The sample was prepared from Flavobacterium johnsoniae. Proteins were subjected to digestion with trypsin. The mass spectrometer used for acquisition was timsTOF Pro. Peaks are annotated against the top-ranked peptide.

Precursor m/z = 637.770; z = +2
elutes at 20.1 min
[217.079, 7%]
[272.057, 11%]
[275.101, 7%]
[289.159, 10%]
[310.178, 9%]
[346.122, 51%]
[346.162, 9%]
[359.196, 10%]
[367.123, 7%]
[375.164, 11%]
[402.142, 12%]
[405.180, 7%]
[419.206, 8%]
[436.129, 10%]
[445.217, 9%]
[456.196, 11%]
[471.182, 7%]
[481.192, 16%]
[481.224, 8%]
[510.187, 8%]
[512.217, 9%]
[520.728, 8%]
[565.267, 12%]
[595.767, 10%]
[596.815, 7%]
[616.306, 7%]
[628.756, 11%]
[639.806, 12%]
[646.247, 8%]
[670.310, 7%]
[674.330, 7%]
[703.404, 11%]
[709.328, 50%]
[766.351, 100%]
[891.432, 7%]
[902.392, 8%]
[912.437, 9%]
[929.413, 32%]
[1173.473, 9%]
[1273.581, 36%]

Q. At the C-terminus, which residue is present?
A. The residue is arginine (R).

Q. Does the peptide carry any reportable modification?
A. No, there is none to report.

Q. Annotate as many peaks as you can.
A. 217.079: b2; 289.159: y2; 346.122: b3; 346.162: y6-18(2+); 375.164: y7-17(2+); 456.196: y8-18(2+); 520.728: y9-18(2+); 565.267: y4; 628.756: p-18(2+); 709.328: y6; 766.351: y7; 929.413: y8; 1173.473: y10

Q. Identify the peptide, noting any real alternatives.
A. TDEYGGSFENR
ID confidence: firm, 99%